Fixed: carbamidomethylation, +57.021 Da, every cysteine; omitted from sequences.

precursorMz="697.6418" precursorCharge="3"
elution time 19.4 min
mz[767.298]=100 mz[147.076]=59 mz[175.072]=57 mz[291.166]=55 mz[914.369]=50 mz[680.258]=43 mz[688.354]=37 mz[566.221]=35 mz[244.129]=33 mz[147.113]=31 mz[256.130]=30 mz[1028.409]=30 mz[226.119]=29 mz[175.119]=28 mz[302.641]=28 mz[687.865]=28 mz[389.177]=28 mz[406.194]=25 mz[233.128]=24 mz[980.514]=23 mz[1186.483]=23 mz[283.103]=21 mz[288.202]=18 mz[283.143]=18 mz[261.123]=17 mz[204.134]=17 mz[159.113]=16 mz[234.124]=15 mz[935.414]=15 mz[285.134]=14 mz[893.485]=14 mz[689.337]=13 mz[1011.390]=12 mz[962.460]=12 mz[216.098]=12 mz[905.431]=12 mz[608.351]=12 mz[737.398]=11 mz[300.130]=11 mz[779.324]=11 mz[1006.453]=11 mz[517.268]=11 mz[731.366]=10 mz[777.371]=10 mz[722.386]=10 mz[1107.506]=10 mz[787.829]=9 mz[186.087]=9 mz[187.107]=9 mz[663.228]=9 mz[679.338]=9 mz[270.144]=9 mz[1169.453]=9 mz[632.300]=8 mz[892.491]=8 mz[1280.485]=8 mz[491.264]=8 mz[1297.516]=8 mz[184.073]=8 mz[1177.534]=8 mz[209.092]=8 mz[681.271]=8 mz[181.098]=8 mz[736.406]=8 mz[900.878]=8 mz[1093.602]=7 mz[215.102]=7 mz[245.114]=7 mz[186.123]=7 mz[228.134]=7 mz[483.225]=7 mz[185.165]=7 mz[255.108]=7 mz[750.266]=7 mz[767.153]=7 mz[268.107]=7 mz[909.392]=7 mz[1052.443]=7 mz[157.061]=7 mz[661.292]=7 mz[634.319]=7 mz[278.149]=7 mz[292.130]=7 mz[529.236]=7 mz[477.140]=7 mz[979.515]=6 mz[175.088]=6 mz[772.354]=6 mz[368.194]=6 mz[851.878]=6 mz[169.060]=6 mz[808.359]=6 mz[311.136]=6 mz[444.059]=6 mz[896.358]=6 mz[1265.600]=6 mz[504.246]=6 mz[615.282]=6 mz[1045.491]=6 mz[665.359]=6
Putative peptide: SSVDKPYQGTNFSNCDSGK [0.99]
Modified residues: only the fixed ones; Molecular formula: C86H131N25O34S; Precursor mass error: +1.2 ppm; Intensity explained: 56%; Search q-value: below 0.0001; Organism: Echinococcus multilocularis; Neutral mass: 2089.904 Da; Order not fixed by the main ion series: P6-Y7
Peak annotations: 147.076 (a(2)), 147.113 (y(1)), 157.061 (b(2)-H2O), 175.072 (b(2)), 186.087 (int. QG), 186.123 (y(2)-H2O), 187.107 (y(2)-NH3), 204.134 (y(2)), 215.102 (int. VD), 216.098 (int. TN), 233.128 (int. PY-CO), 244.129 (int. DK), 256.130 (b(3)-H2O), 261.123 (int. PY), 291.166 (y(3)), 292.130 (int. YQ), 406.194 (y(4)), 477.140 (int. SNCD), 504.246 (int. DKPY), 517.268 (b(5)), 566.221 (y(5)), 661.292 (int. PYQGTN), 680.258 (y(6)), 750.266 (y(7)-NH3), 767.298 (y(7)), 777.371 (b(7)), 779.324 (y(14)-NH3 2+), 787.829 (y(14) 2+), 851.878 (y(15) 2+), 896.358 (y(8)-H2O), 900.878 (b(16) 2+), 905.431 (b(8)), 909.392 (y(16) 2+), 914.369 (y(8)), 962.460 (b(9)), 1011.390 (y(9)-NH3), 1028.409 (y(9)), 1045.491 (b(10)-H2O), 1169.453 (y(11)-NH3), 1177.534 (b(11)), 1186.483 (y(11)), 1297.516 (y(12)-NH3)

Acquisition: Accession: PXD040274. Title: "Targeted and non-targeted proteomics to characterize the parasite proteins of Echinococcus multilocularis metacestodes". Sample: Echinococcus multilocularis. Sample conditions: material: metacestode vesicle tissue; method: nanoLC C18, Q Exactive, data-dependent label-free. The peptides come from proteins digested with trypsin. Fragmentation by HCD.